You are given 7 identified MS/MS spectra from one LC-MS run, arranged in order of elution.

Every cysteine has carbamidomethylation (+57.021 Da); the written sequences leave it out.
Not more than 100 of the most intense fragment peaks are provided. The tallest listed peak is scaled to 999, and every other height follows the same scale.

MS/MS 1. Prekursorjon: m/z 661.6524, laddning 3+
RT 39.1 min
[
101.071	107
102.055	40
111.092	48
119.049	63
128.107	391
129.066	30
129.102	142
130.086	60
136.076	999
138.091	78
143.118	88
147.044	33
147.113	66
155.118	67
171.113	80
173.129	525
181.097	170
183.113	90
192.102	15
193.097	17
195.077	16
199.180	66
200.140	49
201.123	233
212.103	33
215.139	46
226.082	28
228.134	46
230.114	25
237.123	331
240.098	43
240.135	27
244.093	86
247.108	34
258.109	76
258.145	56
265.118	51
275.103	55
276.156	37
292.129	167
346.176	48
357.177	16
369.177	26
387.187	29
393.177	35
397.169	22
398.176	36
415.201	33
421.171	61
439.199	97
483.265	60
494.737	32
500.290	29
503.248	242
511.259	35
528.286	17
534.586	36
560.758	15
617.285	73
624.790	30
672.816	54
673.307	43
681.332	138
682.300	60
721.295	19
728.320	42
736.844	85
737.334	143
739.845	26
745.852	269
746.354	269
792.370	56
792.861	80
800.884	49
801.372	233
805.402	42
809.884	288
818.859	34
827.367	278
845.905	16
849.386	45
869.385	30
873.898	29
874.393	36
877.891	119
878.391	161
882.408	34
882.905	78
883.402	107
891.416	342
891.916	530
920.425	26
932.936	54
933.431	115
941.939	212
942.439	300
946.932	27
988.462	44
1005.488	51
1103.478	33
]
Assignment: VTYQELQDRCQREEK with an M+1 precursor (almost certain, 99%)
Protein match: Epiplakin (Eppk1, Q8R0W0)
Residues: 2071-2085
Assigned peaks: Imm-Q = 101.071, Imm-E = 102.055, y1-H2O = 129.102, y1-NH3 = 130.086, Imm-Y = 136.076, y1 = 147.113, a2 = 173.129, b2-H2O = 183.113, b2 = 201.123, int QE-CO = 230.114, int TY-CO = 237.123, int QE-H2O = 240.098, int QD = 244.093, int TY-H2O = 247.108, int QE = 258.109, y2-H2O = 258.145, int TY = 265.118, y2 = 276.156, int YQ = 292.129, b3-H2O = 346.176, int LQD = 357.177, y3-H2O = 387.187, int TYQ = 393.177, int YQE = 421.171, y7-NH3 2+ = 494.737, y7 2+ = 503.248, y8 2+ = 560.758, y9 2+ = 624.790, y10-NH3 2+ = 672.816, y10 2+ = 681.332, y11-H2O 2+ = 736.844, y11-NH3 2+ = 737.334, y11 2+ = 745.852, y11 2+ isotope = 746.354, y12-H2O 2+ = 800.884, y12-NH3 2+ = 801.372, y12 2+ = 809.884, y6 = 849.386, y13-H2O 2+ = 882.408, y13-NH3 2+ = 882.905, y13-NH3 2+ isotope = 883.402, y13 2+ = 891.416, y13 2+ isotope = 891.916, y14-H2O 2+ = 932.936, y14-NH3 2+ = 933.431, y14 2+ = 941.939, y14 2+ isotope = 942.439, y7-NH3 = 988.462, y7 = 1005.488

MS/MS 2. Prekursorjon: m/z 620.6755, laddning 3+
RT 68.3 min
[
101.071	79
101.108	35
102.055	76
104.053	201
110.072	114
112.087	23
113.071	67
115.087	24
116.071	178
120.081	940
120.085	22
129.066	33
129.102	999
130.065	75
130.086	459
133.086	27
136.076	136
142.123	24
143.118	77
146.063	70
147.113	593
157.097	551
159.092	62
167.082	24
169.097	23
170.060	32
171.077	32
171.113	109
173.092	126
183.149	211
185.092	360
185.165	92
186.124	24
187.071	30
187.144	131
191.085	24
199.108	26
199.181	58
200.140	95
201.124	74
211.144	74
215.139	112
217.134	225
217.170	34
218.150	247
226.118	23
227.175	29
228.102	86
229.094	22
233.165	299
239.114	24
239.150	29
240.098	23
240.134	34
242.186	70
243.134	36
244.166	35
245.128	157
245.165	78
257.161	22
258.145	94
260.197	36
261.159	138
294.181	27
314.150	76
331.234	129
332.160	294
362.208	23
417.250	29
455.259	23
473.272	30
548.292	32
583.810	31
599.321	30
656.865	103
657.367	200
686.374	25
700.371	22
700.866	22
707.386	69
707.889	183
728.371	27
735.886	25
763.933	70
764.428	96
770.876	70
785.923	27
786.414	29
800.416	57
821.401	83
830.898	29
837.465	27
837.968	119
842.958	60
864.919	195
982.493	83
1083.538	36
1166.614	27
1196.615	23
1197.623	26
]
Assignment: SPFITPIGRKDEADLAK with an M+2 precursor (highly likely, 90%)
Protein match: ATP-dependent RNA helicase DHX29 (Dhx29, Q6PGC1)
Residues: 1108-1124
Assigned peaks: Imm-K = 101.108, Imm-E = 102.055, Imm-R-NH3 = 112.087, Imm-F = 120.081, y1-H2O = 129.102, y1-NH3 = 130.086, y1 = 147.113, a2 = 157.097, b2-H2O = 167.082, b2 = 185.092, y2-H2O = 200.140, y2-NH3 = 201.124, y2 = 218.150, b3-H2O = 314.150, y3 = 331.234, b3 = 332.160, int FIT = 362.208, y12 2+ = 656.865, y12 2+ isotope = 657.367, y13 2+ = 707.386, y13 2+ isotope = 707.889, y14 2+ = 763.933, y14 2+ isotope = 764.428, y15 2+ = 837.465, y15 2+ isotope = 837.968

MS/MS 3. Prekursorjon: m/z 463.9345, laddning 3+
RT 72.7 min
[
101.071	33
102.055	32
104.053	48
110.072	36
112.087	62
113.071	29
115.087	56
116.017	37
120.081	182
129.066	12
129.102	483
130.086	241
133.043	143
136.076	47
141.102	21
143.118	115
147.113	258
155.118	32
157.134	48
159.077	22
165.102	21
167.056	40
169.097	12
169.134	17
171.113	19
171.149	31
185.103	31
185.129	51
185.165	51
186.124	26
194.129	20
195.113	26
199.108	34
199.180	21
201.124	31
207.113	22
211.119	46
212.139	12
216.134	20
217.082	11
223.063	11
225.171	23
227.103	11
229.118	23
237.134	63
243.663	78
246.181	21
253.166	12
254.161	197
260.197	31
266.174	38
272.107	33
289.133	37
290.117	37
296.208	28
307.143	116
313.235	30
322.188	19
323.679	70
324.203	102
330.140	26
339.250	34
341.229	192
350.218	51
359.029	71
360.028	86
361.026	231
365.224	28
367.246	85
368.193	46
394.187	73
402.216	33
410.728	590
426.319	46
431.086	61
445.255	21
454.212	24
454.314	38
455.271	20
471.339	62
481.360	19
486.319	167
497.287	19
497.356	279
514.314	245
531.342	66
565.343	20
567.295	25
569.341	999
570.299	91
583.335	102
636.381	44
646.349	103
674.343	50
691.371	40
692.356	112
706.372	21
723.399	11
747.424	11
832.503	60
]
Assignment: LARLDPRLFCK with an M+1 precursor (almost certain, 99%)
Protein match: Unconventional myosin-VI (Myo6, Q64331)
Residues: 726-736
Assigned peaks: Imm-R-NH3 = 112.087, Imm-F = 120.081, y1-H2O = 129.102, y1-NH3 = 130.086, Imm-C(cam) = 133.043, y1 = 147.113, a2 = 157.134, b2 = 185.129, y2-H2O = 289.133, y2-NH3 = 290.117, y2 = 307.143, a3 = 313.235, b3-NH3 = 324.203, b3 = 341.229, int PRL = 367.246, y6-NH3 2+ = 402.216, y6 2+ = 410.728, a4 = 426.319, y3 = 454.212, b4 = 454.314, int PRLF = 514.314, y4 = 567.295, b5 = 569.341, int PRLFC = 674.343, y5-NH3 = 706.372, y5 = 723.399

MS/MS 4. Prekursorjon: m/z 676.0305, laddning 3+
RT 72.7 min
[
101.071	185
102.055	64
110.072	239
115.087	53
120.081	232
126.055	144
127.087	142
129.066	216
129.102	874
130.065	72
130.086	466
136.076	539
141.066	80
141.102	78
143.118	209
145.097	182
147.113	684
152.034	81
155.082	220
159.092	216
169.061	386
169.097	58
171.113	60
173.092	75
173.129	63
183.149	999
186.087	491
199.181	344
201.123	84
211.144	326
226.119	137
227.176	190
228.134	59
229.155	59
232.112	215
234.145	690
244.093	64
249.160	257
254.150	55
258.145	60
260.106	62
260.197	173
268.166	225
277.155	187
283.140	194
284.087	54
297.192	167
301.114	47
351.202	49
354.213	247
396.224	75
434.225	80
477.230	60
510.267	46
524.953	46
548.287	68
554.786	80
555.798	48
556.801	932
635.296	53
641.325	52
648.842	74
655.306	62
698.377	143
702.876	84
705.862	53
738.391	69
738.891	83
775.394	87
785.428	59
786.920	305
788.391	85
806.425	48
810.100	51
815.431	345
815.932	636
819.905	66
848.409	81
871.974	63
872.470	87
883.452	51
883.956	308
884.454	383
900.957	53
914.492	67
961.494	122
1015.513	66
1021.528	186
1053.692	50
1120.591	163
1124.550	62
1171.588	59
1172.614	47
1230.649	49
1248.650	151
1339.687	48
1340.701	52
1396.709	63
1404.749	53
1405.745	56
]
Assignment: GQPLGPAGVQVSLRSTGADSK with an M+1 precursor (almost certain, 99%)
Protein match: BOS complex subunit NOMO1 (Nomo1, Q6GQT9)
Residues: 131-151
Assigned peaks: Imm-Q = 101.071, y1-H2O = 129.102, y1-NH3 = 130.086, y1 = 147.113, b2-NH3 = 169.061, b2 = 186.087, int GPA = 226.119, int AGV = 228.134, y2 = 234.145, int GAD = 244.093, int PLG = 268.166, b3 = 283.140, b4 = 396.224, y5 = 477.230, y14 2+ = 702.876, y15 2+ = 738.391, y15 2+ isotope = 738.891, y16 2+ = 786.920, y17-H2O 2+ = 806.425, y17 2+ = 815.431, y17 2+ isotope = 815.932, y18 2+ = 871.974, y18 2+ isotope = 872.470, y10 = 1021.528, y11 = 1120.591, y12-H2O = 1230.649, y12 = 1248.650, y14 = 1404.749, y14 isotope = 1405.745

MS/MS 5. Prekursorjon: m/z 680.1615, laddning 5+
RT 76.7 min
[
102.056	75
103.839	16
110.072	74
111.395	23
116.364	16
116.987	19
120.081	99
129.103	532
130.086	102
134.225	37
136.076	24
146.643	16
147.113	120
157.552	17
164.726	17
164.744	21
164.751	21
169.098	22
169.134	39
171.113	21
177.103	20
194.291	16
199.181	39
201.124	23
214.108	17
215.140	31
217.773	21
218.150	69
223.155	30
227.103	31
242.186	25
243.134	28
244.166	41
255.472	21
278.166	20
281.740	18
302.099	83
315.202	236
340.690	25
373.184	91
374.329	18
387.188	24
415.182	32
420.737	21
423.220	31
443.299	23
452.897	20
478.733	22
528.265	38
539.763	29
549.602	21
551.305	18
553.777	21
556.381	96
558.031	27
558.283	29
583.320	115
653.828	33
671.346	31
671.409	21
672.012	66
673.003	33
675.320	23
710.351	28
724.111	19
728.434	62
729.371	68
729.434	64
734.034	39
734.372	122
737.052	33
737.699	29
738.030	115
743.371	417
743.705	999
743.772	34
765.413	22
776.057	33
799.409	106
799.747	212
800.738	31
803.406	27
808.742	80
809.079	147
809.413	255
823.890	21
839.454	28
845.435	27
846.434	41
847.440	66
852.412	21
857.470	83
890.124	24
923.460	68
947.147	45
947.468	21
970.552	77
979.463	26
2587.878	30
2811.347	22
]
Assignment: TDRPLPENPYHSRARPEPNPVIEGDLKPAK with an M+3 precursor (almost certain, 98%)
Protein match: NADH dehydrogenase [ubiquinone] 1 alpha subcomplex subunit 8 (Ndufa8, Q9DCJ5)
Residues: 133-162
Assigned peaks: Imm-E = 102.056, Imm-H = 110.072, y1-H2O = 129.103, y1-NH3 = 130.086, Imm-Y = 136.076, y1 = 147.113, y2-NH3 = 201.124, y2 = 218.150, int EGD = 302.099, y3 = 315.202, b6 2+ = 340.690, b3 = 373.184, int IEGD = 415.182, y4 = 443.299, y5 = 556.381, b5 = 583.320, y6 = 671.409, b17 3+ = 673.003, y7 = 728.434, y7 isotope = 729.434, b19 3+ = 743.371, b19 3+ isotope = 743.705, b21 3+ = 808.742, b21 3+ isotope = 809.079, b7 = 809.413, y8-H2O = 839.454, b22 3+ = 846.434, y8 = 857.470, b8 = 923.460, y9 = 970.552

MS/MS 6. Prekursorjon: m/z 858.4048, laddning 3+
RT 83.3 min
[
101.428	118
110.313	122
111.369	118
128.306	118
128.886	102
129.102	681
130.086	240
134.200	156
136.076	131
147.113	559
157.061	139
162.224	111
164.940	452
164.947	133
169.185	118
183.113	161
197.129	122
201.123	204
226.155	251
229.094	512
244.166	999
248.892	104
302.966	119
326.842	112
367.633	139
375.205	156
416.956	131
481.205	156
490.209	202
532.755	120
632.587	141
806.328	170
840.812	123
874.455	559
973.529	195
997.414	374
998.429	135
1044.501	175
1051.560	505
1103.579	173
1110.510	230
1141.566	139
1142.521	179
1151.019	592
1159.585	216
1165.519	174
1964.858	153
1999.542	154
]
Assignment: QFMREMSSLSSEGEVQNRTMPK with an M+1 precursor (highly likely, 90%)
Protein match: ATP-binding cassette sub-family C member 3 (Abcc3, B2RX12)
Residues: 897-918
Assigned peaks: y1-H2O = 129.102, y1-NH3 = 130.086, y1 = 147.113, y2-H2O = 226.155, y2 = 244.166, y3 = 375.205, b8-H2O 2+ = 490.209, b6-NH3 = 806.328, y7 = 874.455, y8 = 973.529, b8 = 997.414, b9 = 1110.510, y10-H2O = 1141.566, y10 = 1159.585

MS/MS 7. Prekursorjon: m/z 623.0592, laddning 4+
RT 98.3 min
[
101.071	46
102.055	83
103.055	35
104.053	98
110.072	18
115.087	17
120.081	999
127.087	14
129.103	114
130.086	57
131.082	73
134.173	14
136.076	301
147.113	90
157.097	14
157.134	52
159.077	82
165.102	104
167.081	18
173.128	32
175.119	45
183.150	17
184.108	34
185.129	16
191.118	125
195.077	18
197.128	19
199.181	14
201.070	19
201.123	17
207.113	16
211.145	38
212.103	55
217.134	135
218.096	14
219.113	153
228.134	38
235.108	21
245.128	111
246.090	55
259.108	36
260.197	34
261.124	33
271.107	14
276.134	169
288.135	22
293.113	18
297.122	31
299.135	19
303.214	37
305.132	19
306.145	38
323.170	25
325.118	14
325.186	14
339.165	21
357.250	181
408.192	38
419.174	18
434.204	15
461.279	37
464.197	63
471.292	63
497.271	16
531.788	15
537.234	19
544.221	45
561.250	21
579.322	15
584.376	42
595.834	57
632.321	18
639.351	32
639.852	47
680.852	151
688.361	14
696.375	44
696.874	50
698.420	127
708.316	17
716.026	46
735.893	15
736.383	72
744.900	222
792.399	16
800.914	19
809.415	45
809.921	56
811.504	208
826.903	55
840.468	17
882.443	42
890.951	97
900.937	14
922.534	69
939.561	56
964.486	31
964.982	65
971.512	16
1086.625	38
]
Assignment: FAMNPFYEPNSPIRSSAFERK with an M+1 precursor (almost certain, 99%)
Protein match: Trafficking protein particle complex 2B (Trappc2b, Q8R3W2)
Residues: 109-129
Assigned peaks: Imm-E = 102.055, Imm-M = 104.053, Imm-F = 120.081, y1-H2O = 129.103, y1-NH3 = 130.086, int SA-CO = 131.082, Imm-Y = 136.076, y1 = 147.113, int SA = 159.077, int PI-CO = 183.150, int NP-CO = 184.108, a2 = 191.118, int PI = 211.145, int NP = 212.103, int PF-CO = 217.134, int MN-CO = 218.096, b2 = 219.113, int PF = 245.128, int MN = 246.090, int SAF-H2O = 288.135, int YE = 293.113, int PNS = 299.135, y2 = 303.214, int SAF = 306.145, int PFY = 408.192, b4 = 464.197, int PFYE = 537.234, b5-NH3 = 544.221, b5 = 561.250, y4 = 579.322, y10 2+ = 595.834, y11 2+ = 639.351, y11 2+ isotope = 639.852, y12 2+ = 696.375, y12 2+ isotope = 696.874, b6 = 708.316, y13-H2O 2+ = 735.893, y13-NH3 2+ = 736.383, y13 2+ = 744.900, y14-NH3 2+ = 800.914, y14 2+ = 809.415, y14 2+ isotope = 809.921, y15-NH3 2+ = 882.443, y15 2+ = 890.951, y16 2+ = 964.486, y16 2+ isotope = 964.982

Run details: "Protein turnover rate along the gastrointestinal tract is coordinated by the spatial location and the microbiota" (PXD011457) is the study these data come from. Sample organism: Mus musculus. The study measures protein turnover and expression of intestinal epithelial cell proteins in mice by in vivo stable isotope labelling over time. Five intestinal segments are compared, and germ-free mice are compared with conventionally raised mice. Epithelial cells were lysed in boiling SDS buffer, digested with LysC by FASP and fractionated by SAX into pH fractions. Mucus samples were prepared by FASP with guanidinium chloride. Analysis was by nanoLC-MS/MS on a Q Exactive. Recorded for this sample: fraction: SAX fraction pH 11. The data were collected using HCD fragmentation.